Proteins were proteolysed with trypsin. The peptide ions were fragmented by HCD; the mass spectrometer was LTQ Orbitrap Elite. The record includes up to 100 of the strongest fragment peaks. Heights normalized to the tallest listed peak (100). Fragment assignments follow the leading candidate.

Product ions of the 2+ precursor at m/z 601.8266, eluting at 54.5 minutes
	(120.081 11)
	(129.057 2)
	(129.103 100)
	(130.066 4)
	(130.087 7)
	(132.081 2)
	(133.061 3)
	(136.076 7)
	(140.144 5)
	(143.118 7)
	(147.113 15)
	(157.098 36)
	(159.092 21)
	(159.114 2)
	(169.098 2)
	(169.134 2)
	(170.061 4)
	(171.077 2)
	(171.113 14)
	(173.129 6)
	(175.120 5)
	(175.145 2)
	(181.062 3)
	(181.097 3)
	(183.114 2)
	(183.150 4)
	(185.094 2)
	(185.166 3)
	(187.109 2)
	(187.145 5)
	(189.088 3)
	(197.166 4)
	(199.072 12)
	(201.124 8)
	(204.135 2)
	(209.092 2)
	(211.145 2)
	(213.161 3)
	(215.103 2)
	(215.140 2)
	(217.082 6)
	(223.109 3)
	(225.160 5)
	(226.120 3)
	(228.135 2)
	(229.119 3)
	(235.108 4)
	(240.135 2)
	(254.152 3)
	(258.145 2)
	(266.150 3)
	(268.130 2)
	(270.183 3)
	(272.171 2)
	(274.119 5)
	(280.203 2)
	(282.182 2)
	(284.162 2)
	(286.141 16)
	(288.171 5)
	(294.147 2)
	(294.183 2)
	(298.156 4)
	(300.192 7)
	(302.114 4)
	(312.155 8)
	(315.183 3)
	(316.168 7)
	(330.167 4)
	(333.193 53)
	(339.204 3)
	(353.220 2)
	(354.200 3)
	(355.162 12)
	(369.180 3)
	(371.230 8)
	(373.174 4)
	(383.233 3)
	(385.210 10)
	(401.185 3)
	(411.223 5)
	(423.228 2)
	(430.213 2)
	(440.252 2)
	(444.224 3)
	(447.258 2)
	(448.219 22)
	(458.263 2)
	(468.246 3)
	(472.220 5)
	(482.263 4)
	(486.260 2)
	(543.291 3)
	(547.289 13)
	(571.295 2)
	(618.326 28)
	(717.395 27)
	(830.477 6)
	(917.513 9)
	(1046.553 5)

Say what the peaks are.
147.11 [y1 +K] | 333.19 [y2 +W] | 448.22 [y3 +D] | 547.29 [y4 +V] | 618.33 [y5 +A] | 717.40 [y6 +V] | 830.48 [y7 +I] | 917.51 [y8 +S] | 1046.55 [y9 +E] | 157.10 [b2 +GV] | 286.14 [b3 +E] | 373.17 [b4 +S] | 486.26 [b5 +I] | 130.09 [y1-NH3] | 315.18 [y2-H2O] | 316.17 [y2-NH3] | 430.21 [y3-H2O] | 268.13 [b3-H2O] | 355.16 [b4-H2O] | 468.25 [b5-H2O] | 129.10 [a2] | 258.15 [a3] | 458.26 [a5] | 143.12 [VA-CO internal] | 171.11 [VA internal] | 173.13 [SI-CO internal] | 183.11 [SI-H2O internal] | 185.17 [IV-CO internal] | 187.11 [VD-CO internal] | 189.09 [ES-CO internal] | 199.07 [ES-H2O internal] | 201.12 [SI internal] | 213.16 [IV internal] | 215.10 [VD internal] | 217.08 [ES internal] | 229.12 [VE internal] | 270.18 [VAV internal] | 274.12 [DW-CO internal] | 282.18 [SIV-H2O internal] | 300.19 [SIV internal] | 302.11 [DW internal] | 312.16 [ESI-H2O internal] | 330.17 [ESI internal] | 371.23 [SIVA internal] | 385.21 [VAVD internal] | 401.19 [VDW internal] | 472.22 [AVDW internal] | 159.09 [W immonium]

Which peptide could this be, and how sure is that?
GVESIVAVDWK
Conf.: 0.99
Could also be: nothing close

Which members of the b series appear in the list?
b2, b3, b4 and b5.

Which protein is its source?
Eukaryotic translation initiation factor 2D (EIF2D, P41214), residues 338 to 348.